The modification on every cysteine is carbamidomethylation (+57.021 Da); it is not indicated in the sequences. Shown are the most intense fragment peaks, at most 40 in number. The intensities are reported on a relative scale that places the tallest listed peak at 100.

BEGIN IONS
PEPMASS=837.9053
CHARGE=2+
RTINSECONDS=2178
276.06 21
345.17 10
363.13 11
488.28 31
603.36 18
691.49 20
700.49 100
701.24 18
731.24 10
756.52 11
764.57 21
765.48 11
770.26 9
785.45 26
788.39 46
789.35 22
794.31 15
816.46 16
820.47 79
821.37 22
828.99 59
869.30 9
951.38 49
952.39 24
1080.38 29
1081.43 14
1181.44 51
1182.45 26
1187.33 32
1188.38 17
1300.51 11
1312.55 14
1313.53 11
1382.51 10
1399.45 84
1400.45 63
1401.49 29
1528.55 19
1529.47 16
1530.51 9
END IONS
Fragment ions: 276.06 y2 or b2, 345.17 b3-H2O, 363.13 b3, 488.28 y4, 603.36 y5, 700.49 y12 2+ or b12 2+, 731.24 y6, 764.57 y13 2+ or b13 2+, 770.26 y7-H2O, 788.39 y7, 789.35 y7 iso1, 828.99 prec-H2O 2+, 869.30 b7-H2O, 951.38 y8, 952.39 y8 iso1, 1080.38 y9, 1081.43 y9 iso1, 1181.44 y10, 1182.45 y10 iso1, 1187.33 b10, 1188.38 b10 iso1, 1300.51 b11, 1312.55 y11, 1313.53 y11 iso1, 1382.51 b12-NH3 or y12-NH3, 1399.45 y12, 1400.45 y12 iso1, 1528.55 b13, 1529.47 b13 iso1
Potential peptides:
1) FQSMTEYGKDLVEK, 99%
Formula: C74H115N17O25S; Monoisotopic mass: 1673.7971 Da; Precursor error: -0.6 ppm; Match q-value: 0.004; Protein match: Apolipoprotein A-II (Apoa2, A7YL62); Position in protein: 38-51

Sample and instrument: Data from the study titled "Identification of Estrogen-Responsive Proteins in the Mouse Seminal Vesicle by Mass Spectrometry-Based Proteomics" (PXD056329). Sample from Mus musculus. Recorded for this sample: strain: CD-1; material: seminal vesicle; health: orchidectomized; treatment: vehicle (corn oil); time: 5 days daily injection, 24 h after last dose. Enzymatic digestion was performed using trypsin. The data come from LTQ Orbitrap Velos. The fragment scans are low resolution (about ±0.5 m/z).